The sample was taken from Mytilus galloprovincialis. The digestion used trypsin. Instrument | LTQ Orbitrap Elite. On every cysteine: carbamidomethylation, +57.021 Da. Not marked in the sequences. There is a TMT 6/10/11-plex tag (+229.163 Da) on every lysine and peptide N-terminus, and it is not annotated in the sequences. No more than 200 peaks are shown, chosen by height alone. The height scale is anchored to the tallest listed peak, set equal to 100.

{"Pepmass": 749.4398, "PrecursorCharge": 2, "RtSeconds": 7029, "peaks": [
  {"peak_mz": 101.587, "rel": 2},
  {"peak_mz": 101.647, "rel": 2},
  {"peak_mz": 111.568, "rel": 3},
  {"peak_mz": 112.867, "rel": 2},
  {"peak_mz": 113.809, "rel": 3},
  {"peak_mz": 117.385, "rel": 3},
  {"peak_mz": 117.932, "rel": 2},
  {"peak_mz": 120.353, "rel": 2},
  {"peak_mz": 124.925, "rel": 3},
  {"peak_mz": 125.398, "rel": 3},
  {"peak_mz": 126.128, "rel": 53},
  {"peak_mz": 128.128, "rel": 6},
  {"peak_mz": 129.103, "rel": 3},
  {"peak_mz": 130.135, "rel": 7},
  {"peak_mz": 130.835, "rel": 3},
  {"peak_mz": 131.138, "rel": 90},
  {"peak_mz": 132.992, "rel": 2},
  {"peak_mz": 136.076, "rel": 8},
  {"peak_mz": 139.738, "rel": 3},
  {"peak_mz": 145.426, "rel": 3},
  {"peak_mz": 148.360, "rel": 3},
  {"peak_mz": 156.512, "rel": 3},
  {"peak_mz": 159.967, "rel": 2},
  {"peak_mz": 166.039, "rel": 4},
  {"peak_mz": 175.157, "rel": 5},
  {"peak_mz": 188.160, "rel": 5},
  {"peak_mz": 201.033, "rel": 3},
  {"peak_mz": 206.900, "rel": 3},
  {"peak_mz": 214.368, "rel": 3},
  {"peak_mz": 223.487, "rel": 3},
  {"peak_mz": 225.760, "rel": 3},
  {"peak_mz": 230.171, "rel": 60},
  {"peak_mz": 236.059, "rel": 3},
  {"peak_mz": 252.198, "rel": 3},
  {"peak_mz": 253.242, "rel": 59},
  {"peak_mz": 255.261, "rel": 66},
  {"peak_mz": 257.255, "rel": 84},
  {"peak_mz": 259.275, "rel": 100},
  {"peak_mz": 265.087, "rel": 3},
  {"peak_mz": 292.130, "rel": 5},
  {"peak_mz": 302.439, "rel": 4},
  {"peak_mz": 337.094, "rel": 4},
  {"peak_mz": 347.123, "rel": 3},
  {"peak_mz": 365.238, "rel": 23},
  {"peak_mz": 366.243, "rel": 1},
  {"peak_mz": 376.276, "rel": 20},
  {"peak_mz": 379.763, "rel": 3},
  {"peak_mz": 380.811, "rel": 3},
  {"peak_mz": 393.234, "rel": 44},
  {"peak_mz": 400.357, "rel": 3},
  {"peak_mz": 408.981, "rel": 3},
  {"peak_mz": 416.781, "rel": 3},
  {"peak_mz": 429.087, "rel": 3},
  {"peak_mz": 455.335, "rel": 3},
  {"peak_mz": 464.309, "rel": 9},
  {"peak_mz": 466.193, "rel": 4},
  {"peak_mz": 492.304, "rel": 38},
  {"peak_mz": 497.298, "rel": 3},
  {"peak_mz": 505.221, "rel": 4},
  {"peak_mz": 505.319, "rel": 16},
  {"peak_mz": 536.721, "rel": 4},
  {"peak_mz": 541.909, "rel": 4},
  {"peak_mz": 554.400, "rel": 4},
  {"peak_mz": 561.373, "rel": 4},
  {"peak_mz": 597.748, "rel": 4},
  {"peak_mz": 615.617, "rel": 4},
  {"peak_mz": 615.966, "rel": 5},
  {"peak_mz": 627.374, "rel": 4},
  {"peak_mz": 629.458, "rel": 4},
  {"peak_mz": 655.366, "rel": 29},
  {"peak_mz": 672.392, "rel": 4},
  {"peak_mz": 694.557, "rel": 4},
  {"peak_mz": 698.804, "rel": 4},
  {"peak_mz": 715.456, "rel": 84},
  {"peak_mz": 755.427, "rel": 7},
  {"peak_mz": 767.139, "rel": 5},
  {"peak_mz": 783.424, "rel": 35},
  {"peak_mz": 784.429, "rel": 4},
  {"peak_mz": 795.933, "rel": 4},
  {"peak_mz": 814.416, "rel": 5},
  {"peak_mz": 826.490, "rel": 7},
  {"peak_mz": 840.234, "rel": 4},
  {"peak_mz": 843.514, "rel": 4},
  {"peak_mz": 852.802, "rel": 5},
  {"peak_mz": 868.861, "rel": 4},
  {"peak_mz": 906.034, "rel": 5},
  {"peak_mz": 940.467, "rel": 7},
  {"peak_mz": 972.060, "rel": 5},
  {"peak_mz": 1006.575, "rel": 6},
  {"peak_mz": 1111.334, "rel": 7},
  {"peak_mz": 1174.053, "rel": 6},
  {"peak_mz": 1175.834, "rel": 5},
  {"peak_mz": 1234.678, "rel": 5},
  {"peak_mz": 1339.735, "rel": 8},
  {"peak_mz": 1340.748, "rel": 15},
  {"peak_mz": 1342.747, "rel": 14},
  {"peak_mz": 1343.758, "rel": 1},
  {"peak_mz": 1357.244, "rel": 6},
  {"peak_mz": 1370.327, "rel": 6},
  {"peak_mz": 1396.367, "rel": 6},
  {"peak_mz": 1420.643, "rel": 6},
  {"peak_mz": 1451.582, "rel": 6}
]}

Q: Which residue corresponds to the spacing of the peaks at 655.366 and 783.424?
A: Peak-to-peak difference 128.058; matches glutamine (Q), residue mass 128.059.

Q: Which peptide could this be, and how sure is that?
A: {"YVYQPLEK": 0.99}

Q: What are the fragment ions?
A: y1 376.28, y2 505.32, y4 715.46, y5 843.51, y6 1006.58, b1 393.23, b2 492.30, b3 655.37, b4 783.42, y5-NH3 826.49, a1 365.24, a2 464.31, a3 627.37, a4 755.43, imm(Y) 136.08, intact tag 230.17, tag reporter 126.13, tag reporter 128.13, tag reporter 130.14, tag reporter 131.14, a1 isotope 366.24, b4 isotope 784.43

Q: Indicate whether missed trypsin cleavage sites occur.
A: Missed cleavages: none.

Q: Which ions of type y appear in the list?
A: y1, y2, y4, y5 and y6.

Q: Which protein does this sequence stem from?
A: Coatomer subunit delta (MGAL_10B042941, A0A8B6E248), residues 68 to 75.